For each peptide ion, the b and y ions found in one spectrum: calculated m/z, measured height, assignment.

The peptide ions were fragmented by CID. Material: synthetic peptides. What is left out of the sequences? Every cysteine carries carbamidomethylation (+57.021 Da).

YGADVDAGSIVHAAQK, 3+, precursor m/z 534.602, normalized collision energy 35
221.0921 20 b2
275.1714 1 y2
277.6559 2 y5^2
292.1292 7 b3
327.1901 2 y6^2
346.2085 2 y3
383.7321 1 y7^2
407.1561 10 b4
417.2456 5 y4
427.2481 2 y8^2
455.7589 8 y9^2
491.2774 23 y10^2
506.2245 7 b5
548.7909 30 y11^2
554.3045 8 y5
593.2804 2 b12^2
598.3251 26 y12^2
621.2515 4 b6
653.3729 9 y6
655.8386 37 y13^2
691.3572 100 y14^2
692.2886 10 b7
719.8679 62 y15^2
728.3468 1 b15^2
766.4570 2 y7
836.3421 1 b9
853.4890 1 y8
910.5105 3 y9
949.4261 1 b10
981.5476 1 y10

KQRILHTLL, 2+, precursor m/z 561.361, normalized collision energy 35
245.1860 2 y2
346.2336 1 y3
388.7481 12 b6^2
413.2619 4 b3
439.2720 20 b7^2
483.2926 9 y4
495.8140 100 b8^2
497.3138 11 y8^2
526.3460 5 b4
596.3766 1 y5
639.4301 13 b5
776.4890 14 b6
865.5618 2 y7
877.5366 1 b7
993.6204 4 y8

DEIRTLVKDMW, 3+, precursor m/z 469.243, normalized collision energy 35
205.0972 14 y1
245.0768 21 b2
257.6346 2 b4^2
308.1585 2 b5^2
339.6676 4 y5^2
358.1609 2 b3
364.7005 23 b6^2
396.2097 3 y6^2
414.2347 5 b7^2
446.7335 4 y7^2
451.1646 11 y3
514.2620 3 b4
524.7841 16 y8^2
535.7957 4 b9^2
579.2595 12 y4
581.3260 100 y9^2
601.3159 46 b10^2
615.3097 6 b5
645.8474 1 y10^2
678.3279 41 y5
728.3937 5 b6
827.4622 3 b7

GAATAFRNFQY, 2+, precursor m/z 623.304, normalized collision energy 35
200.1030 1 b3
301.1506 4 b4
310.1397 6 y2
372.1878 8 b5
457.2082 4 y3
468.7379 13 b9^2
473.2325 2 y7^2
519.2562 9 b6
523.7563 70 y8^2
532.7672 100 b10^2
559.2749 6 y9^2
571.2511 6 y4
594.7935 9 y10^2
675.3573 9 b7
727.3522 10 y5
789.4002 5 b8
874.4206 23 y6
936.4686 21 b9
945.4577 9 y7
1046.5054 3 y8
1064.5272 8 b10